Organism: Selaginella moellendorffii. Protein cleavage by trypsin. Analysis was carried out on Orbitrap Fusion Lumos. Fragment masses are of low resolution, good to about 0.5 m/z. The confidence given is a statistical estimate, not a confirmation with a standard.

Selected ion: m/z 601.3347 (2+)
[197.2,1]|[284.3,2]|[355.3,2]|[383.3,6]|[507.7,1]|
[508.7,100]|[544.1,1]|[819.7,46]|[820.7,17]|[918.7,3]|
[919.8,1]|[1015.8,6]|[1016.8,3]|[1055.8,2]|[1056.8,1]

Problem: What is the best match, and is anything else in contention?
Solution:
- DAPVPYWIIK [99%]

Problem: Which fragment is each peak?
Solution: y8(2+) 508.7, y6 819.7, y6+i 820.7, y8 1015.8, b4 383.3, y8+i 1016.8, y7 918.7, b3 284.3, a4 355.3, b9 1055.8, y7+i 919.8, b9+i 1056.8

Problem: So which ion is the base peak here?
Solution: The signal at m/z 508.7 is annotated y8(2+): the last 8 residues (PVPYWIIK), charge 2+.

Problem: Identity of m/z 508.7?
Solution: At m/z 508.7: y8(2+), corresponding to the last 8 residues (PVPYWIIK), charge 2+.